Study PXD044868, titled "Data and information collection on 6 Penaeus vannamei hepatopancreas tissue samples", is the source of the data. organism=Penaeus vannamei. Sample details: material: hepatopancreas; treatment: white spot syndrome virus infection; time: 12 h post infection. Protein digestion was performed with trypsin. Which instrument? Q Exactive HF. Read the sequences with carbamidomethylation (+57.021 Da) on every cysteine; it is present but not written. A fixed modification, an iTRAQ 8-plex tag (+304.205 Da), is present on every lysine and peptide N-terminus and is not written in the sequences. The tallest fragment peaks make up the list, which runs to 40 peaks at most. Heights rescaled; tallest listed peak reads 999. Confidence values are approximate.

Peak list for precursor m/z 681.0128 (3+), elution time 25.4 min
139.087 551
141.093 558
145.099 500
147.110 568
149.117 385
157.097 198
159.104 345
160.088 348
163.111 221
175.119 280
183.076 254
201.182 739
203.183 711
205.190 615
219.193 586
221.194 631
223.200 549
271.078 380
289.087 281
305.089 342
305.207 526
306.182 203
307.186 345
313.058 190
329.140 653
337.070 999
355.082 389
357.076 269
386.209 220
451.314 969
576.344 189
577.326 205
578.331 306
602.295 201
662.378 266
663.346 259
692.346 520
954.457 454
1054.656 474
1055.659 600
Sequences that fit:
#1 DGSAGPIGQPGPTGPSGER | weak, 60%
Matched peaks:
b5	692.35
y10	954.46
y1	175.12
y6	602.30